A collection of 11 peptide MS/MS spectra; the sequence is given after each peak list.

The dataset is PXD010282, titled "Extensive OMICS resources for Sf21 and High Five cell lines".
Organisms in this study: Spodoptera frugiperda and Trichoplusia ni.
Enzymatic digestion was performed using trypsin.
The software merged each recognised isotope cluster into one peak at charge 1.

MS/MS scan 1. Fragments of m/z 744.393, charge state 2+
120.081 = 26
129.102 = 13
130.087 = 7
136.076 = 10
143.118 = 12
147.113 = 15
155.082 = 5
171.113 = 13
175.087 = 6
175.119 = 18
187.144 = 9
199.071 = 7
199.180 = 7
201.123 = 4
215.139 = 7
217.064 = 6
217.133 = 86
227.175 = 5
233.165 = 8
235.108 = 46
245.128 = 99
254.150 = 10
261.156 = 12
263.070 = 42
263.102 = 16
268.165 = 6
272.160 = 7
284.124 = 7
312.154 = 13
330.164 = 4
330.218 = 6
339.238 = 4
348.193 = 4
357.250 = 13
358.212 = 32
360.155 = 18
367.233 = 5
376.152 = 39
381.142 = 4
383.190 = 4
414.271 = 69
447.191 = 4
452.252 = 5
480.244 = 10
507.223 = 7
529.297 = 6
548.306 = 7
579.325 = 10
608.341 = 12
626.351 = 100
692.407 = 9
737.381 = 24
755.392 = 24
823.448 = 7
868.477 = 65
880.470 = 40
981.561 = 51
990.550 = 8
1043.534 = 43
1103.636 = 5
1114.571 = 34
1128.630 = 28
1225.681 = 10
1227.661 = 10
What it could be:
#1 DFPFIIEPDGPLK (prob. 0.99)
Elemental formula: C72H106N14O20
Identified fragments:
- y6, 626.35
- int(FP), 245.13
- int(FP-28), 217.13
- y4, 414.27
- y8, 868.48
- y9, 981.56
- a2, 235.11
- int(PFI), 358.21
- y10, 1128.63
- immonium F, 120.08
- y7, 755.39
- y7-18, 737.38
- b3, 360.16
- b2, 263.10
- y1, 147.11
- y1-18, 129.10
- y3, 357.25
- y6-18, 608.34
- y11, 1225.68
- int(PDGPL), 480.24
- y1-17, 130.09
- b4, 507.22
- int(II-28), 199.18
- int(GPL), 268.17
- y5, 529.30
- int(GP), 155.08
- int(II), 227.18
- y3-18, 339.24
- int(DGPL), 383.19

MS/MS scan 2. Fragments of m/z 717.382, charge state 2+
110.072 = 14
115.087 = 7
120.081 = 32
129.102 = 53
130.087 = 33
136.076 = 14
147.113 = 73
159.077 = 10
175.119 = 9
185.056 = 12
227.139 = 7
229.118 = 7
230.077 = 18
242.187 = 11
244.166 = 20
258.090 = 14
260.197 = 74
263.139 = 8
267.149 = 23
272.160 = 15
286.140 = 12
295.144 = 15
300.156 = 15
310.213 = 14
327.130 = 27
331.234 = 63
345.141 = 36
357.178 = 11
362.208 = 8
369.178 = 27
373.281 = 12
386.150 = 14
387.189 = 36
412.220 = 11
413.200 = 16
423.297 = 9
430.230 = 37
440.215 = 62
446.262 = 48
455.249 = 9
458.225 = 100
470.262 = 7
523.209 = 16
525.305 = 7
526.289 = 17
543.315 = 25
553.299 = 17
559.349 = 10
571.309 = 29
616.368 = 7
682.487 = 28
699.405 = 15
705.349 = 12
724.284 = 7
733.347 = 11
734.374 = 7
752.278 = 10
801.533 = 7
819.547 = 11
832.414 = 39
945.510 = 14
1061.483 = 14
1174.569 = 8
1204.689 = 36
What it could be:
#1 DNPC[Carbamidomethyl]QHPIVILK (prob. 0.99)
Elemental formula: C63H104N18O18S
Identified fragments:
- y2, 260.20
- y1, 147.11
- y1-18, 129.10
- y10, 1204.69
- y1-17, 130.09
- y6, 682.49
- b3, 327.13
- b2, 230.08
- int(PC[Carbamidomethyl]QH), 523.21
- b9, 1061.48
- immonium H, 110.07
- int(PC[Carbamidomethyl]Q), 386.15
- int(PIV), 310.21
- y3, 373.28
- int(PC[Carbamidomethyl]QHPI), 733.35
- y2-18, 242.19
- y7, 819.55
- b6, 752.28
- int(PIVI), 423.30
- b10, 1174.57
- a6, 724.28

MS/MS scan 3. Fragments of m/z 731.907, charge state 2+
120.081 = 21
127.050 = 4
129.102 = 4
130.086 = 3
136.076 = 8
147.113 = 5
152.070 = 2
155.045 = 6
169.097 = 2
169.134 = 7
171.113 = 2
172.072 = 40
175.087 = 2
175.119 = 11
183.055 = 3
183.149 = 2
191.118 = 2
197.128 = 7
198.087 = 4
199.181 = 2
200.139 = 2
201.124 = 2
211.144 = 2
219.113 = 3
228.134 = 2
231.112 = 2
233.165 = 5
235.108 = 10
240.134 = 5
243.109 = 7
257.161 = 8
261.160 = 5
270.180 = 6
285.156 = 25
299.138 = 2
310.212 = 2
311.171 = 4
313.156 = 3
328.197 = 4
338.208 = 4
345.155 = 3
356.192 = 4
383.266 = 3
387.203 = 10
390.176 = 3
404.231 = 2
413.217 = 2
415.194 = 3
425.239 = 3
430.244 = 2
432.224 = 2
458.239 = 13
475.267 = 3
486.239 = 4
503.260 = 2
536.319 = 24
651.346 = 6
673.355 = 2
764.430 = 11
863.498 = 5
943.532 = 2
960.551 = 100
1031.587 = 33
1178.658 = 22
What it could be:
#1 GNLFAPVIDTFLR (prob. 0.99)
Elemental formula: C69H107N17O18
Identified fragments:
- y8, 960.55
- b2, 172.07
- y9, 1031.59
- b3, 285.16
- y4, 536.32
- y10, 1178.66
- immonium F, 120.08
- y1, 175.12
- y6, 764.43
- a3, 257.16
- int(PV), 197.13
- int(PV-28), 169.13
- y5, 651.35
- b2-17, 155.05
- int(LF-28), 233.17
- y7, 863.50
- int(LF), 261.16
- b5-17, 486.24
- int(FA), 219.11
- int(PVID), 425.24
- a5, 475.27
- b4-17, 415.19
- b5, 503.26
- a4, 404.23
- int(PVI), 310.21
- int(FA-28), 191.12
- int(NL-28), 200.14
- int(AP), 169.10
- y8-17, 943.53
- int(NL), 228.13
- int(PVIDTF), 673.36
- b4, 432.22

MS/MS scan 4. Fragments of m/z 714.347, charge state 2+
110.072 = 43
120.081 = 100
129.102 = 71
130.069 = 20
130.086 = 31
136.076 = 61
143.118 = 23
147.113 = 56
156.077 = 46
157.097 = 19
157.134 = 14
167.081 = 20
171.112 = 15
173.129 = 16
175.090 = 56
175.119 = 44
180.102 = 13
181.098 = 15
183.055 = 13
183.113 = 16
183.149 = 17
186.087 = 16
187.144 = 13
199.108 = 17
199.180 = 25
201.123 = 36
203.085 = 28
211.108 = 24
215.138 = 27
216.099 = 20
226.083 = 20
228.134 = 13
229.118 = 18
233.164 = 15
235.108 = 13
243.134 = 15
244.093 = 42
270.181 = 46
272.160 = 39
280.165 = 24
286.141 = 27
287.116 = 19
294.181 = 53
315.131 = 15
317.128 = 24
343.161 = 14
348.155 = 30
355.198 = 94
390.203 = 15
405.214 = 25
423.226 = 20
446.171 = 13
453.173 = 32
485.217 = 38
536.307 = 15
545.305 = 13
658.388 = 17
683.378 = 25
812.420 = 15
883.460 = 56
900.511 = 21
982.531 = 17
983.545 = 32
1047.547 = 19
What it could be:
#1 MANEVAEFLEFK (prob. 0.99)
Elemental formula: C65H98N14O20S
Identified fragments:
- immonium F, 120.08
- y1-18, 129.10
- y1, 147.11
- a2, 175.09
- y7, 883.46
- y2, 294.18
- y1-17, 130.09
- int(AEF), 348.16
- b2, 203.09
- y5, 683.38
- y3-18, 405.21
- b3, 317.13
- y3, 423.23
- y8, 982.53
- y4, 536.31
- int(EFL), 390.20
- y6, 812.42
- int(ANE), 315.13
- int(NEV), 343.16
- b4, 446.17

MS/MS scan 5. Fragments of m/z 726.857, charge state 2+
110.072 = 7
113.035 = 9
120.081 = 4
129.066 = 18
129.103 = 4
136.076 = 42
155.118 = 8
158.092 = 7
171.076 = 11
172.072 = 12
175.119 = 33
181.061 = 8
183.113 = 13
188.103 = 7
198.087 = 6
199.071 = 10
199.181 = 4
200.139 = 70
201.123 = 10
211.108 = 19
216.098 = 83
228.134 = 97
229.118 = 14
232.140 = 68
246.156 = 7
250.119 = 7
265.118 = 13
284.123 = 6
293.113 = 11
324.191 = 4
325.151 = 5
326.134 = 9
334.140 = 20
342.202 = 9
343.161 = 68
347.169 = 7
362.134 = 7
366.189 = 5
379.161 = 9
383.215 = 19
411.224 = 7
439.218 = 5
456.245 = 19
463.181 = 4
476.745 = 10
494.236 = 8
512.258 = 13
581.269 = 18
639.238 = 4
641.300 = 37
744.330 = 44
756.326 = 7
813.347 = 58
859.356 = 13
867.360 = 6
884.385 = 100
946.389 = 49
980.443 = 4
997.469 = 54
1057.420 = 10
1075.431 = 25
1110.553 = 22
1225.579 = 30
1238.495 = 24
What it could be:
#1 NLDLLAGDEEHAR (prob. 0.99)
Elemental formula: C60H97N19O23
Identified fragments:
- y8, 884.39
- b2, 228.13
- a2, 200.14
- b3, 343.16
- y7, 813.35
- y9, 997.47
- y5, 641.30
- y1, 175.12
- y11, 1225.58
- y10, 1110.55
- y3, 383.22
- b4, 456.25
- b2-17, 211.11
- int(AG), 129.07
- int(LD), 229.12
- y4, 512.26
- int(LD-28), 201.12
- b3-17, 326.13
- int(LDL), 342.20
- immonium H, 110.07
- y2, 246.16
- y6, 756.33
- y1-17, 158.09
- y8-17, 867.36
- b3-18, 325.15
- y3-17, 366.19
- b4-17, 439.22
- y9-17, 980.44

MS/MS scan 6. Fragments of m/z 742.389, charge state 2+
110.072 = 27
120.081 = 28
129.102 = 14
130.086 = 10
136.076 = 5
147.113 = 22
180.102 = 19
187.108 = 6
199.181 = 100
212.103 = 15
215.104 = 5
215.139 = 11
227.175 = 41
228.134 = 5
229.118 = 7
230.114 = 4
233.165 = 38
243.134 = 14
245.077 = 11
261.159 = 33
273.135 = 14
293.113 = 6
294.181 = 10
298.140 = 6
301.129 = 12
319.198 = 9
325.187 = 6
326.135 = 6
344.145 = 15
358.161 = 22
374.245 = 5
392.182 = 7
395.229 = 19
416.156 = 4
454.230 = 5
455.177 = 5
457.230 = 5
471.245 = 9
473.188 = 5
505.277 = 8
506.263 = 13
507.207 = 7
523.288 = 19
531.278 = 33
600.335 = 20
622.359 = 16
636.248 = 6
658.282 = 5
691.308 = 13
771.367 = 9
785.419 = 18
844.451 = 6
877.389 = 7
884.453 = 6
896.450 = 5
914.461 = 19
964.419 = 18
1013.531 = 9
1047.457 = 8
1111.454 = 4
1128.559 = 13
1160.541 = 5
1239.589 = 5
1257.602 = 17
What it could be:
#1 ILEDVEYVQTFK (prob. 0.99)
Elemental formula: C69H106N14O22
Identified fragments:
- a2, 199.18
- b2, 227.18
- immonium F, 120.08
- y1, 147.11
- int(LED), 358.16
- y4, 523.29
- y3, 395.23
- y7, 914.46
- y6, 785.42
- y10, 1257.60
- y5, 622.36
- int(EDV), 344.15
- int(QT-18), 212.10
- y1-18, 129.10
- int(LE), 243.13
- y4-17, 506.26
- y9, 1128.56
- int(LE-28), 215.14
- int(ED), 245.08
- y1-17, 130.09
- y2, 294.18
- b4, 471.25
- y8, 1013.53
- y4-18, 505.28
- int(VE), 229.12
- int(VEY), 392.18
- int(DVEY), 507.21
- int(EY), 293.11
- int(EDV-18), 326.14
- int(DV-28), 187.11
- immonium Y, 136.08
- int(DV), 215.10
- int(EDVE), 473.19
- int(VQ), 228.13
- int(LEDV), 457.23
- y7-18, 896.45
- y10-18, 1239.59
- int(QT), 230.11

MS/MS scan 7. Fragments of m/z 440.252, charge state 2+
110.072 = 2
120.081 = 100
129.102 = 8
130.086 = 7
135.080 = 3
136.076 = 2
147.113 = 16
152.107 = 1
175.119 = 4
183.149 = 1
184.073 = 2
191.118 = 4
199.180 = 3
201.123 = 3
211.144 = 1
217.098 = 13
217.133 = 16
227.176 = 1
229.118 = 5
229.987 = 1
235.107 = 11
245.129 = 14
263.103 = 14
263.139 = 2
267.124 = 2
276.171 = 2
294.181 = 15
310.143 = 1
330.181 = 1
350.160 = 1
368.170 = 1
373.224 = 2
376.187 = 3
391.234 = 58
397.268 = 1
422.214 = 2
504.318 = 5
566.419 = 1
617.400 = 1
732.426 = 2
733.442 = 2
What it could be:
#1 FDLIPFK (prob. 0.99)
Elemental formula: C45H66N8O10
Identified fragments:
- immonium F, 120.08
- y3, 391.23
- y1, 147.11
- int(PF-28), 217.13
- y2, 294.18
- b2, 263.10
- int(PF), 245.13
- a2, 235.11
- y1-18, 129.10
- y1-17, 130.09
- int(DL), 229.12
- y4, 504.32
- int(DL-28), 201.12
- b3, 376.19
- int(LI-28), 199.18
- y6, 732.43
- y3-18, 373.22
- y2-18, 276.17
- y5, 617.40
- int(IP-28), 183.15
- int(IP), 211.14
- int(LI), 227.18

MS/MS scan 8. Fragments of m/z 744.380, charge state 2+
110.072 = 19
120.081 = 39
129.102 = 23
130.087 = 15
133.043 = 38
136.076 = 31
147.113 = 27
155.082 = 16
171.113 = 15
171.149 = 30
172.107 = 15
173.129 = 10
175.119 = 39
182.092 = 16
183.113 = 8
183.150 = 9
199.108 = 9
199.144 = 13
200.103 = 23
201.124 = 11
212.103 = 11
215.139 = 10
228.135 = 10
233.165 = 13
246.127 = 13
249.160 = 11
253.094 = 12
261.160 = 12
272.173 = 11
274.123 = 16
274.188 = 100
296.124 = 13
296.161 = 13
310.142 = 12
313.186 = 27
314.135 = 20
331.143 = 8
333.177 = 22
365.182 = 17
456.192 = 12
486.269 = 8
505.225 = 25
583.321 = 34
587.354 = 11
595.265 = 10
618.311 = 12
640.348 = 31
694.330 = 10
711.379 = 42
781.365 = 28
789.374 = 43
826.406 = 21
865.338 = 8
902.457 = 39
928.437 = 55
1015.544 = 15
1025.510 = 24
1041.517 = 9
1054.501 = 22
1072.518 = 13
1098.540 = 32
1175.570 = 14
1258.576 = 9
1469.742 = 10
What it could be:
#1 QAIASC[Carbamidomethyl]DLPTGLGGK (prob. 0.90)
Elemental formula: C62H106N18O22S
Identified fragments:
- immonium C(cam), 133.04
- b3, 313.19
- y1, 147.11
- y1-18, 129.10
- b2, 200.10
- b2-18, 182.09
- a2, 172.11
- y1-17, 130.09
- y12, 1175.57
- b3-17, 296.16

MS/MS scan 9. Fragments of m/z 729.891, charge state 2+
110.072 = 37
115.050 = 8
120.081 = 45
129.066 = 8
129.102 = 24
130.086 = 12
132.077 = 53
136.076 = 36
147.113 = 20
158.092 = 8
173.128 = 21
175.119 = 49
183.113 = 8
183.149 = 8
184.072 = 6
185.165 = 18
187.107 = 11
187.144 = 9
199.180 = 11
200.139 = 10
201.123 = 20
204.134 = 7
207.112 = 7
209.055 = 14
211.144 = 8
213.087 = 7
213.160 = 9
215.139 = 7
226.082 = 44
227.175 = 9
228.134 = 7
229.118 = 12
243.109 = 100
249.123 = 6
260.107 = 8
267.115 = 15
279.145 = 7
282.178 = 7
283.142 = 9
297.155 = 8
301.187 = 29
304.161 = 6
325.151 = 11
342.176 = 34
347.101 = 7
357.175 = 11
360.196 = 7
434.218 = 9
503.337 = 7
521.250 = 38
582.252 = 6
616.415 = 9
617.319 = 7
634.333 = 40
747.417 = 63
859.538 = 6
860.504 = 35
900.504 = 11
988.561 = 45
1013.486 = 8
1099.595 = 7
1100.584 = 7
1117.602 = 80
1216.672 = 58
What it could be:
#1 NQVEQILLSC[Carbamidomethyl]VR (prob. 0.99)
Elemental formula: C61H107N19O20S
Identified fragments:
- b2, 243.11
- y9, 1117.60
- y6, 747.42
- y10, 1216.67
- y1, 175.12
- y8, 988.56
- b2-17, 226.08
- y5, 634.33
- y4, 521.25
- y7, 860.50
- b3, 342.18
- int(LS-28), 173.13
- int(LS), 201.12
- int(VE), 229.12
- int(QVE), 357.18
- int(IL-28), 199.18
- b3-17, 325.15
- int(QV-28), 200.14
- y3, 434.22
- int(IL), 227.18
- int(LS-18), 183.11
- int(C[Carbamidomethyl]V), 260.11
- y1-17, 158.09
- int(QV), 228.13
- y9-17, 1100.58
- y9-18, 1099.60
- b5-17, 582.25

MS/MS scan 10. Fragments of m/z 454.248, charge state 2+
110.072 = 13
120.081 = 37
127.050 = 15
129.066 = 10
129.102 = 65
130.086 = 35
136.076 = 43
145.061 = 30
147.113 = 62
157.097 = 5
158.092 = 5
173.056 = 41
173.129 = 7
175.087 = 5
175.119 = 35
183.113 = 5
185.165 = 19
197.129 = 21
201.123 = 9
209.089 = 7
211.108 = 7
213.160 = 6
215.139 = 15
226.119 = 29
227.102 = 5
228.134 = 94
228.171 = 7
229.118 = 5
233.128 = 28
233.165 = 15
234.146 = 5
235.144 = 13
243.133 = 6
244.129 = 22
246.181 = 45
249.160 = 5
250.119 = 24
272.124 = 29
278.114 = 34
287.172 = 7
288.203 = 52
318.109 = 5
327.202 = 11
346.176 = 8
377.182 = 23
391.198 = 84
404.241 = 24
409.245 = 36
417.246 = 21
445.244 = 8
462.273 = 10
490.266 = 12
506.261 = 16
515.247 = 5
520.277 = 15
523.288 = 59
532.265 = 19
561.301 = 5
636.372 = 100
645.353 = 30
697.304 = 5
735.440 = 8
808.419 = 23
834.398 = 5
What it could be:
#1 DGVINYVK (prob. 0.99)
Elemental formula: C41H66N10O13
Identified fragments:
- y5, 636.37
- int(INY), 391.20
- y1-18, 129.10
- y1, 147.11
- y4, 523.29
- y2, 246.18
- immonium Y, 136.08
- b2, 173.06
- y3, 409.25
- y1-17, 130.09
- a2, 145.06
- b3, 272.12
- int(NYV), 377.18
- a3, 244.13
- y4-17, 506.26
- int(VINY), 490.27
- int(VIN), 327.20
- prec-18(2+), 445.24
- y6, 735.44
- y2-18, 228.17

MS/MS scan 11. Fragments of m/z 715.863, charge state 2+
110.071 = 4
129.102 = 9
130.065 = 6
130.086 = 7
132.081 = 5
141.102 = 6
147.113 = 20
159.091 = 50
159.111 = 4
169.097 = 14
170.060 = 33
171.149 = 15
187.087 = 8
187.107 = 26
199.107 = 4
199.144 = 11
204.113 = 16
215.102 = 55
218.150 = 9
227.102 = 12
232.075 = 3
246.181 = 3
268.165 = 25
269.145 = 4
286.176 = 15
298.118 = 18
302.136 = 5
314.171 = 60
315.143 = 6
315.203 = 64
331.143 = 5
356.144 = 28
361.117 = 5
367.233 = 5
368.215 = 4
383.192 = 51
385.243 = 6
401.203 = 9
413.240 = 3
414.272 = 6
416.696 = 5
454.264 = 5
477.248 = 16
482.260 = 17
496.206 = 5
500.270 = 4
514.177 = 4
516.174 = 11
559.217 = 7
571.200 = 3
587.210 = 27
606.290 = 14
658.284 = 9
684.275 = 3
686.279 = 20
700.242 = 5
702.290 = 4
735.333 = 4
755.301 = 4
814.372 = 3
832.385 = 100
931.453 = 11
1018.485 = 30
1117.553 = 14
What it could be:
#1 VDVVSVPEEC[Carbamidomethyl]AVK (prob. 0.99)
Elemental formula: C61H103N15O22S
Identified fragments:
- y7, 832.39
- b3, 314.17
- b2, 215.10
- y9, 1018.49
- int(PEE), 356.14
- int(PEEC[Carbamidomethyl]A), 587.21
- a2, 187.11
- int(PEEC[Carbamidomethyl]AV), 686.28
- y1, 147.11
- b5-18, 482.26
- y4, 477.25
- int(VV-28), 171.15
- a3, 286.18
- y10, 1117.55
- y5, 606.29
- int(PE), 227.10
- int(PEEC[Carbamidomethyl]), 516.17
- int(VV), 199.14
- y8, 931.45
- y1-18, 129.10
- int(DVVS), 401.20
- y1-17, 130.09
- a4, 385.24
- int(C[Carbamidomethyl]AV), 331.14
- int(EC[Carbamidomethyl]A), 361.12
- y7(2+), 416.70
- b5, 500.27
- y6, 735.33
- int(PE-28), 199.11
- y2, 246.18
- y7-18, 814.37
- int(C[Carbamidomethyl]A), 232.08
- b4, 413.24